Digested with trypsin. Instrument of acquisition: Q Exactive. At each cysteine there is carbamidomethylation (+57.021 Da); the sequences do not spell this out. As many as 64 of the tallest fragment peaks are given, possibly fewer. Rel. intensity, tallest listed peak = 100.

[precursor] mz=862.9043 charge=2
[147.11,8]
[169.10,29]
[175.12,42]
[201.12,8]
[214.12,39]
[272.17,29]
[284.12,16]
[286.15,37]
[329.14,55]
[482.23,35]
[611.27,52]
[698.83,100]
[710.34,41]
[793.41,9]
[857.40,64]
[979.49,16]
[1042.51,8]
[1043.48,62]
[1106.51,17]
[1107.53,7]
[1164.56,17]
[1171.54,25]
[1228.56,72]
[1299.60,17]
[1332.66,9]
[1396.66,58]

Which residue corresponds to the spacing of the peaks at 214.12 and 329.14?
Gap 115.02: aspartate (D), residue mass 115.03.

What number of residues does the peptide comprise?
The peptide is 16 residues long.

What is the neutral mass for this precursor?
Neutral mass = 2 × (m/z − 1.00728) = 1723.794 Da.

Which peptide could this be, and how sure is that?
VNDPAGGAWFVESM[+15.9949]TK, 99%

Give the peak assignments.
[(147.11, "y1 +K"), (482.23, "y4 +SM[+15.9949]T"), (710.34, "y6 +VE"), (857.40, "y7 +F"), (1043.48, "y8 +W"), (1171.54, "y10 +GA"), (1228.56, "y11 +G"), (1299.60, "y12 +A"), (1396.66, "y13 +P"), (698.83, "y13^2"), (214.12, "b2 +VN"), (329.14, "b3 +D"), (793.41, "y7-CH4SO"), (979.49, "y8-CH4SO"), (1164.56, "y11-CH4SO"), (1332.66, "y13-CH4SO"), (169.10, "int. PA"), (284.12, "int. DPA")]

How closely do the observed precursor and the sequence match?
Calculated m/z 862.9011 implies an error of +3.8 ppm.

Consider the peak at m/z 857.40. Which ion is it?
Identity of m/z 857.40: y7 - the last 7 residues (FVESMTK), charge 1+.

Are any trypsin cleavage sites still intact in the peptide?
Missed cleavages: none.

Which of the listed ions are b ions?
b2 and b3.